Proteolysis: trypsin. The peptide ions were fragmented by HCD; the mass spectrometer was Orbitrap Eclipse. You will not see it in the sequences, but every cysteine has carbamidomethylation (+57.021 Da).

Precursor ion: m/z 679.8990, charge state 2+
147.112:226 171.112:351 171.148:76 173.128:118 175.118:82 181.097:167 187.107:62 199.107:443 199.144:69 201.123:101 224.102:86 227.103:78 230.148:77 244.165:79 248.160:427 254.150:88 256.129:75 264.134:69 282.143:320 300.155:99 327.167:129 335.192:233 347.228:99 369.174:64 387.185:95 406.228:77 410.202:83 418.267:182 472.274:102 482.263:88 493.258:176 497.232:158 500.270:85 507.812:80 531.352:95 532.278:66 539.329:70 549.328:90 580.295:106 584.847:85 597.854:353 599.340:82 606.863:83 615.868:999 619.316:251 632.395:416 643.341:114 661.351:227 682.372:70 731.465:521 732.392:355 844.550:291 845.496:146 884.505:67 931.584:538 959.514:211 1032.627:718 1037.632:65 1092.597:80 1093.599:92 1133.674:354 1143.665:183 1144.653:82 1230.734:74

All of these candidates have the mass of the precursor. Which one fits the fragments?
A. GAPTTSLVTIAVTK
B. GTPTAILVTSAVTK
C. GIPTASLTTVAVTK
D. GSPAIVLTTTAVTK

Answer: A, GAPTTSLVTIAVTK.

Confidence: 0.99
Peak labels: y1 = 147.112; internal-AV = 171.112; internal-SL-CO = 173.128; internal-PT-H2O = 181.097; internal-PT = 199.107; internal-SL = 201.123; y2-H2O = 230.148; y2 = 248.160; internal-PTT-H2O = 282.143; internal-PTT = 300.155; b4 = 327.167; y3 = 347.228; internal-PTTS = 387.185; b5-H2O = 410.202; y4 = 418.267; b6-H2O = 497.232; internal-PTTSL = 500.270; y10-H2O++ = 507.812; y5 = 531.352; internal-PTTSLV = 599.340; y12-H2O++ = 606.863; y12++ = 615.868; y6 = 632.395; y7 = 731.465; y8 = 844.550; y9 = 931.584; y10 = 1032.627; y11 = 1133.674; y12 = 1230.734